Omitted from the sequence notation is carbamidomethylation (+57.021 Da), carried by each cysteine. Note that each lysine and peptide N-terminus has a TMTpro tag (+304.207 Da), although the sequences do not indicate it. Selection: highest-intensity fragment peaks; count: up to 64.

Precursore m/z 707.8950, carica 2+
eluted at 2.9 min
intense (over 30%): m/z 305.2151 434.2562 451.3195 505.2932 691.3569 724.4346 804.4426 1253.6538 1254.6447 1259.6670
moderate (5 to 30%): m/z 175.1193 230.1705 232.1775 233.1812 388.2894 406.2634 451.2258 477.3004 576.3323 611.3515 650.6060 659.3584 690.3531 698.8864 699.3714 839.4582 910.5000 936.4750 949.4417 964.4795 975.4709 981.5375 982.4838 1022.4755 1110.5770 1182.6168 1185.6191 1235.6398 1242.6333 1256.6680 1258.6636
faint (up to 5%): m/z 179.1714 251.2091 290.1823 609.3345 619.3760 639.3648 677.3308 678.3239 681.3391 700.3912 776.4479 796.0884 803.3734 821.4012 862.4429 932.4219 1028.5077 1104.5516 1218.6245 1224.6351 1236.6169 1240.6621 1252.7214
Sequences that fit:
  EAADLCK (0.99)
PTMs: only the fixed ones | Theoretical neutral mass: 1413.7783 Da | Bond coverage: 6 of 6 | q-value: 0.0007 | Measured neutral mass: 1413.775 Da | Termini: one end was not made by the enzyme
Explained peaks:
intact tag: 305.2151
a1+: 406.2634
b1+: 434.2562
y1+: 451.3195
a2+: 477.3004
b2+: 505.2932
b3+: 576.3323
y2+: 611.3515
b4+: 691.3569
precursor-H2O++: 698.8864
y3+: 724.4346
a5+: 776.4479
b5+: 804.4426
y4+: 839.4582
y5+: 910.5000
a6+: 936.4750
b6+: 964.4795
y6+: 981.5375

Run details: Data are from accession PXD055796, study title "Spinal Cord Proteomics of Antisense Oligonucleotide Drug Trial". Taxonomy: Homo sapiens. For digestion, trypsin was used. Run on Orbitrap Astral, fragmented with HCD.